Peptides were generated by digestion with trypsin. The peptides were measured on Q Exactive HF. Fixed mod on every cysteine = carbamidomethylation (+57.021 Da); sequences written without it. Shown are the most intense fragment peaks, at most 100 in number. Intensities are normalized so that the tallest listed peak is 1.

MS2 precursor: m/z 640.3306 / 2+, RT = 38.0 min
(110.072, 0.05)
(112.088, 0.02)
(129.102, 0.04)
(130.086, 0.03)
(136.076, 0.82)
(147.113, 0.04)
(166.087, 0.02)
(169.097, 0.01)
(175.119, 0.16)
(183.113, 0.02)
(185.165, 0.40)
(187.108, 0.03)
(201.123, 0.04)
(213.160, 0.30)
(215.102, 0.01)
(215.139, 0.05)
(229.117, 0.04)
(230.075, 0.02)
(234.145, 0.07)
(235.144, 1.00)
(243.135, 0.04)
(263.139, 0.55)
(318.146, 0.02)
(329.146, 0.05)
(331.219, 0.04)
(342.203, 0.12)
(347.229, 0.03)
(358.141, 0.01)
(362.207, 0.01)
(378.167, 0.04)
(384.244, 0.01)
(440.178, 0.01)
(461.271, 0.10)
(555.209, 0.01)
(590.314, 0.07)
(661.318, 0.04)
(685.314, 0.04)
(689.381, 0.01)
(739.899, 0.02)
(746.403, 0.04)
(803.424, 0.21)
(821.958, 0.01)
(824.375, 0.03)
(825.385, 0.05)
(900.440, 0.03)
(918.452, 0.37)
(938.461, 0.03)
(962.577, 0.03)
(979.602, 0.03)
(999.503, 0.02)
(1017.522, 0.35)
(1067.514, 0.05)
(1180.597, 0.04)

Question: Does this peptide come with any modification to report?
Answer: No, nothing to report.

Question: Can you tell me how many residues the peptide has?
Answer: Residues: 12.

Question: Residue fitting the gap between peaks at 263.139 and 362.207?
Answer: It works out to 99.068, which fits valine (V) (residue mass 99.068).

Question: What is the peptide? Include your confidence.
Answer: VYVDGGVENLSK
P(correct): 99%

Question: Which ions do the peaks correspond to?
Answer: y1 +K 147.11, y2 +S 234.15, y3 +L 347.23, y4 +N 461.27, y5 +E 590.31, y6 +V 689.38, y7 +G 746.40, y8 +G 803.42, y9 +D 918.45, y10 +V 1017.52, b2 +VY 263.14, b3 +V 362.21, y1-H2O 129.10, y1-NH3 130.09, y9-H2O 900.44, y10-H2O 999.50, a2 235.14, int LS-H2O 183.11, int VD-CO 187.11, int LS 201.12, int VD 215.10, int VE 229.12, int DGG 230.08, int VDGG 329.15, int YVD 378.17, Imm-Y 136.08

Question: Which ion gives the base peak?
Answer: Ion: a2. m/z: 235.144. Corresponds to the first 2 residues (VY), charge 1+, minus CO.

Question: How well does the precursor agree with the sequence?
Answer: Error in ppm: +0.8 (calculated m/z 640.3301).